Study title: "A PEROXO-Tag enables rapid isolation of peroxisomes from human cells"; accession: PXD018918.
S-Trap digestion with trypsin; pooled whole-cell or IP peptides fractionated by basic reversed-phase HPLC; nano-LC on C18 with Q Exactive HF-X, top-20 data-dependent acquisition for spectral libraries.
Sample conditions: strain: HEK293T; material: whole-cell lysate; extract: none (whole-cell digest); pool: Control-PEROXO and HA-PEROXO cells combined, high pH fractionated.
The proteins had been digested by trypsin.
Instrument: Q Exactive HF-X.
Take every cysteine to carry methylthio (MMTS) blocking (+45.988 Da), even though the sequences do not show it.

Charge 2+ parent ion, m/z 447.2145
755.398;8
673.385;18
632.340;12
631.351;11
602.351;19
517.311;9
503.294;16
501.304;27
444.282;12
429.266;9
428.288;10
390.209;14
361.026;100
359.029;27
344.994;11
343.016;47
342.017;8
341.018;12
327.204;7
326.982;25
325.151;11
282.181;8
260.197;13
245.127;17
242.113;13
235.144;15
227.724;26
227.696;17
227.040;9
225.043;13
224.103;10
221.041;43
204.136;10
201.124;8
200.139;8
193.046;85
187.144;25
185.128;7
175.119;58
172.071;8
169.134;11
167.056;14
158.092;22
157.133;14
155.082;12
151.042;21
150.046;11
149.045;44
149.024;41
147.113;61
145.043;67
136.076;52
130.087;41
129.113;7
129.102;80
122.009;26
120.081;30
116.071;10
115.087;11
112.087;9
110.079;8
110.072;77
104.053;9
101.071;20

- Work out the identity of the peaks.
  y1 147.113
y2 260.197
y4 444.282
y5 501.304
y6 602.351
y7 673.385
b2 221.041
y1-H2O 129.102
y1-NH3 130.087
a1 122.009
a2 193.046
int. GPS-H2O 224.103
int. GPS 242.113

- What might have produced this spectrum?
  CAATGPSIK
Assignment confidence: 99%

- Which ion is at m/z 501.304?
  Peak m/z 501.304 -> y5: the last 5 residues (GPSIK), charge 1+.

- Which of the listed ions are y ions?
  y1, y2, y4, y5, y6 and y7.